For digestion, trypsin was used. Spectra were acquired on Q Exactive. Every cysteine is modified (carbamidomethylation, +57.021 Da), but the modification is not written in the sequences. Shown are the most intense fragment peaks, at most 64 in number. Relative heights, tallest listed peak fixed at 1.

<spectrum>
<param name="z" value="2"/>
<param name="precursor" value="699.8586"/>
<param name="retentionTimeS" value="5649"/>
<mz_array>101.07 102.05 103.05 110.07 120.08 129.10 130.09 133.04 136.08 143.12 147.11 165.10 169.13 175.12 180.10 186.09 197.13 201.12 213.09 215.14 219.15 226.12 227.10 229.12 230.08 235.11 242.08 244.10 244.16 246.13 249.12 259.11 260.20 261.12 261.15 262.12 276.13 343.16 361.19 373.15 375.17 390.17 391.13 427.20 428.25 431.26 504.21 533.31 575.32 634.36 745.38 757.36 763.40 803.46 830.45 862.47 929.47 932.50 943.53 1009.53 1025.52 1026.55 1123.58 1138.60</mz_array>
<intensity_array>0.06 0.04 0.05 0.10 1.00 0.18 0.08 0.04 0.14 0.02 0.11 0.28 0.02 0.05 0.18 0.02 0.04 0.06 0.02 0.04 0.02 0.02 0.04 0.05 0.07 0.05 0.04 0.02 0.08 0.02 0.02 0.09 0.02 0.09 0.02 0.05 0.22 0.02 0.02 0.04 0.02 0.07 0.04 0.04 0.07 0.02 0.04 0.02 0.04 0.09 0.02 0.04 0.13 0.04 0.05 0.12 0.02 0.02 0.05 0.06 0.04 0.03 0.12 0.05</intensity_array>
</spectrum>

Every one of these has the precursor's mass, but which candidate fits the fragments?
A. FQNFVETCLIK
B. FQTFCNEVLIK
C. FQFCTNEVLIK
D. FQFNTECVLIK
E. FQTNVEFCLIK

Candidate A. Count the b and y ions that match: 10 for A, 4 for B, 4 for C, 5 for D and 5 for E.

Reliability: 0.99
Ions assigned:
147.11  y1
260.20  y2
533.31  y4
634.36  y5
763.40  y6
862.47  y7
1009.53  y8
1123.58  y9
276.13  b2
390.17  b3
129.10  y1-H2O
130.09  y1-NH3
745.38  y6-H2O
259.11  b2-NH3
373.15  b3-NH3
201.12  int(VE-CO)
229.12  int(VE)
262.12  int(NF)
361.19  int(NFV)
375.17  int(TCL)
391.13  int(ETC)
504.21  int(ETCL)
101.07  Q immonium
102.05  E immonium
120.08  F immonium
133.04  C(cam) immonium